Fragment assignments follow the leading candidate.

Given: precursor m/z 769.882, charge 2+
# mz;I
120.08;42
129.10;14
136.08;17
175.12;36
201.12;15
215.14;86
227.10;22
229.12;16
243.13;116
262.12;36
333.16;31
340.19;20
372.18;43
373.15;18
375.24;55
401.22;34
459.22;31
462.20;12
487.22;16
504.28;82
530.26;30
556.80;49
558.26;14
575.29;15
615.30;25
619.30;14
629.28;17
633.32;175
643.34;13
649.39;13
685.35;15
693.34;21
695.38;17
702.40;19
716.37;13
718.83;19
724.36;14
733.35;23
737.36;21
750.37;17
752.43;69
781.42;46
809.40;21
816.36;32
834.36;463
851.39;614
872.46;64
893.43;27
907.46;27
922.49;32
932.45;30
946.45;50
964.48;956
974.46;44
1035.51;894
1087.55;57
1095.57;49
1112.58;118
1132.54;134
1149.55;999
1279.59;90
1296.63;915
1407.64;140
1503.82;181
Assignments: 175.12 y1 +R, 375.24 y3 +SL, 504.28 y4 +E, 633.32 y5 +E, 851.39 y6 +W(diox), 964.48 y7 +L, 1035.51 y8 +A, 1149.55 y9 +N, 1296.63 y10 +F, 243.13 b2 +LE, 575.29 b5 +FNA, 834.36 y6-NH3, 1132.54 y9-NH3, 1279.59 y10-NH3, 487.22 b4-NH3, 558.26 b5-NH3, 215.14 a2, 201.12 int SL, 262.12 int FN, 333.16 int FNA, 462.20 int EFNA, 120.08 F immonium
Interpretation: LEFNALW(diox)EESLR
Certainty: high
Not ruled out: none found
Molecular formula: C69H103N17O23; Calculated monoisotopic mass: 1537.7413 Da; Explained intensity: 79%; Backbone bonds with an ion: 9 of 11; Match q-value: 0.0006

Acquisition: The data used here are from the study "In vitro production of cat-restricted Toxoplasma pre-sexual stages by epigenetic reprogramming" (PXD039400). Species listed for the study: Homo sapiens and Toxoplasma gondii RH. Conditions of this sample: strain: RH AP2XII-1 mAID / AP2XI-2 mAID; material: infected human foreskin fibroblast cells; genotype: AP2XII-1 and AP2XI-2 conditional double knockdown (auxin-inducible degron); treatment: indole-3-acetic acid (AP2 depletion); time: 48 h; medium: DMEM with 10% fetal bovine serum. The sample was digested using trypsin. For these measurements the instrument was Q Exactive HF.